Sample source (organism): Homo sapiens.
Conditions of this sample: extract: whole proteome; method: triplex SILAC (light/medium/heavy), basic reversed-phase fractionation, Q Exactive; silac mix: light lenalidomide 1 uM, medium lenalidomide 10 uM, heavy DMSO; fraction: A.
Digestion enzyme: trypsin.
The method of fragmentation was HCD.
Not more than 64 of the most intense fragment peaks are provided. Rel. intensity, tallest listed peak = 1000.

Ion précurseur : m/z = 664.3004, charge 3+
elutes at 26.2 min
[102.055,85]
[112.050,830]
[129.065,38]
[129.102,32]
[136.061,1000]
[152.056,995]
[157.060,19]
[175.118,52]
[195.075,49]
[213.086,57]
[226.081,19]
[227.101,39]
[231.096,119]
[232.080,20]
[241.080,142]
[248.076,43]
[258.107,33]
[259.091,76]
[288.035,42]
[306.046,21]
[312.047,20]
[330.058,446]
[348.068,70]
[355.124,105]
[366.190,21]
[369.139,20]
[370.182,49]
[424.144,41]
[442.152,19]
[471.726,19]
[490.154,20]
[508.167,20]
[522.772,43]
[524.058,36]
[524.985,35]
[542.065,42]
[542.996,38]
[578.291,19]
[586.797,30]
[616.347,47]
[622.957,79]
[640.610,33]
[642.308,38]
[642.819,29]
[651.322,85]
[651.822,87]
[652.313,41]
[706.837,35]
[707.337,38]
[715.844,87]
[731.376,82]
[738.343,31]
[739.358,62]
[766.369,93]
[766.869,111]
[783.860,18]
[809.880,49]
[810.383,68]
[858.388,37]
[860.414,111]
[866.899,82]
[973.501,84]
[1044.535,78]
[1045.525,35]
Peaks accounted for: 175.118 is y1, 616.347 is y5, 731.376 is y6, 366.190 is y6++, 860.414 is y7, 973.501 is y8, 1044.535 is y9, 522.772 is y9++, 586.797 is y10++, 651.322 is y11++, 715.844 is y12++, 766.369 is y13++, 809.880 is y14++, 866.899 is y15++, 259.091 is b2, 578.291 is y10-NH3++, 642.308 is y11-H2O++, 706.837 is y12-H2O++, 707.337 is y12-NH3++, 858.388 is y15-NH3++, 241.080 is b2-H2O, 355.124 is b3-H2O, 442.152 is b4-H2O, 102.055 is a1, 231.096 is a2, 651.822 is y11++ 13C, 766.869 is y13++ 13C, 810.383 is y14++ 13C
Rank 1: EENSTEEQALEDQNAKR [high]
PTMs: none | Formula: C78H127N25O36 | Explained intensity: 30% | Precursor neutral mass: 1989.879 Da | Residues the ladder does not order: Q13-K16